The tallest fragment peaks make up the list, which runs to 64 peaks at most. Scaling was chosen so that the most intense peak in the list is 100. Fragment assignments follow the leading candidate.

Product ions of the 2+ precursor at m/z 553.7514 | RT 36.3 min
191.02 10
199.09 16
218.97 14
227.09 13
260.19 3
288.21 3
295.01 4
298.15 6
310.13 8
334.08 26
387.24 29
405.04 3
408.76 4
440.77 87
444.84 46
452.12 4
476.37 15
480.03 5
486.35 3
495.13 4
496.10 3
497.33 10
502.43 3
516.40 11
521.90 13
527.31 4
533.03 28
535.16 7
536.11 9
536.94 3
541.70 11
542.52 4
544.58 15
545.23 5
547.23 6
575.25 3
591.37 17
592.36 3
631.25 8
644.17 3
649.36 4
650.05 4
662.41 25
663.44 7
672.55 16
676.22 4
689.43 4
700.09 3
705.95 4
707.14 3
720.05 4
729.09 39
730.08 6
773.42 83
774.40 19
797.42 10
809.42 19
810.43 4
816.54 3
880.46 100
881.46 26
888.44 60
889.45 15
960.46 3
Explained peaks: {"y2 +LR": 288.21, "y4 +GM": 476.37, "y5 +A": 547.23, "y7 +PE": 773.42, "y7++": 387.24, "y8 +D": 888.44, "y8++": 444.84, "b2 +SM": 218.97, "b3 +D": 334.08, "b6 +PEA": 631.25, "a2": 191.02, "precursor-H2O++": 544.58, "y7 13C": 774.40, "y8 13C": 889.45}
Possible peptides: {"SMDPEAGMLR": "99%"}
PTMs: none | Chemical formula: C44H75N13O16S2 | Monoisotopic mass: 1105.4896 Da | Share of listed intensity explained: 38% | Bonds covered: 5 of 9 | Residues whose order the peaks leave open: S1-M2, P4-E5, G7-M8, L9-R10

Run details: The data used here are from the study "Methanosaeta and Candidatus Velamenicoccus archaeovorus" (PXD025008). Sample details: run type: fraction series; organism: Methanosaeta and Candidatus Velamenicoccus archaeovorus (enrichment culture); material: cells; medium: methanogenic medium with limonene as carbon source; extract: 10 000 S pellet (10kS cells); fraction: gel slice 01. The digest was prepared with trypsin. Acquired on LTQ Orbitrap Velos with CID. Fragment masses are of low resolution, good to about 0.5 m/z.